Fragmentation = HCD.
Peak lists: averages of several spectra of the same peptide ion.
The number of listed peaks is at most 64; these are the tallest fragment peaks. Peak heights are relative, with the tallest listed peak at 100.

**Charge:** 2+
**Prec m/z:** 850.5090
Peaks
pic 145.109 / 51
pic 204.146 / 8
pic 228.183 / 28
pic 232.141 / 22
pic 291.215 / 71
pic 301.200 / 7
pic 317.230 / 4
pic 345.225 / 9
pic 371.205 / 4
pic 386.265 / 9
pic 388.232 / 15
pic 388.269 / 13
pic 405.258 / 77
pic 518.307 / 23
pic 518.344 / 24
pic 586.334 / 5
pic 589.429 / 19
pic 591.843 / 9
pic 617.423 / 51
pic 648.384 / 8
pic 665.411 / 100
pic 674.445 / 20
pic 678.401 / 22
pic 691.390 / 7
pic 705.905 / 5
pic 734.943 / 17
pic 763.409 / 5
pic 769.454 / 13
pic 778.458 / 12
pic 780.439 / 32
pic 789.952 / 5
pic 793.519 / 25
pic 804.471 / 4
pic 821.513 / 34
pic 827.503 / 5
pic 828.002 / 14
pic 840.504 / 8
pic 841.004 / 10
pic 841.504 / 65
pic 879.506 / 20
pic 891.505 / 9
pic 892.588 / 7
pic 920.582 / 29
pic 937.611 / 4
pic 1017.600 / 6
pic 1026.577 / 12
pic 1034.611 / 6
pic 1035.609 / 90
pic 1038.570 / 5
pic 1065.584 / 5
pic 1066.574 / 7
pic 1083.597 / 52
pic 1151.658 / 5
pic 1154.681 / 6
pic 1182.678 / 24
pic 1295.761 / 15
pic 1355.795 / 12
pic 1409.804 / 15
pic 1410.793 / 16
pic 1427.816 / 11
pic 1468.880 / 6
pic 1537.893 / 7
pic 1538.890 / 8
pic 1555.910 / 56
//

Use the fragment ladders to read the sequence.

In neutral form, the 2+ precursor at m/z 850.5090 has a mass of 1699.003 Da.

y series read C-terminus first; origin at water plus a proton (19.018):
y1 291.215: +272.197 = K(+144.10)
y2 405.258: +114.043 = N
y3 518.344: +113.086 = L/I
y4 665.411: +147.067 = F
y5 780.439: +115.028 = D
y6 879.506: +99.067 = V
y7 1026.577: +147.071 = F
y8 1083.597: +57.020 = G
y9 1355.795: +272.198 = K(+144.10)
y10 1468.880: +113.085 = L/I
Delta (MH+ - last y): 231.13 = S with the terminal +144.10

b series, read from the N-terminus, beginning at a proton (1.007):
b1 232.141: +231.134 = S with the terminal +144.10
b2 345.225: +113.084 = L/I
b3 617.423: +272.198 = K(+144.10)
b4 674.445: +57.022 = G
b5 821.513: +147.068 = F
b6 920.582: +99.069 = V
b7 1035.609: +115.027 = D
b8 1182.678: +147.069 = F
b9 1295.761: +113.083 = L/I
b10 1409.804: +114.043 = N
From the end of the b ladder to the whole peptide (MH+, less water): 272.20 = K(+144.10)

The matching peptide is (+144.10)-SLK(+144.10)GFVDFLNK(+144.10); 1699.003 Da is its calculated mass. Telling L from I takes more than these masses.

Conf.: confident, 99%
Annotation: 145.109 [cleaved tag]; 204.146 [a1]; 232.141 [b1]; 291.215 [y1]; 317.230 [a2]; 345.225 [b2]; 388.232 [y2-NH3]; 405.258 [y2]; 518.307 [b7^2]; 518.344 [y3]; 589.429 [a3]; 591.843 [b8^2]; 617.423 [b3]; 648.384 [b9^2]; 665.411 [y4]; 674.445 [b4]; 678.401 [y9^2]; 734.943 [y10^2]; 763.409 [y5-NH3]; 780.439 [y5]; 793.519 [a5]; 821.513 [b5]; 841.504 [parent-H2O^2]; 879.506 [y6]; 892.588 [a6]; 920.582 [b6]; 1017.600 [b7-H2O]; 1026.577 [y7]; 1035.609 [b7]; 1065.584 [y8-H2O]; 1066.574 [y8-NH3]; 1083.597 [y8]; 1154.681 [a8]; 1182.678 [b8]; 1295.761 [b9]; 1355.795 [y9]; 1409.804 [b10]; 1410.793 [b10+i]; 1468.880 [y10]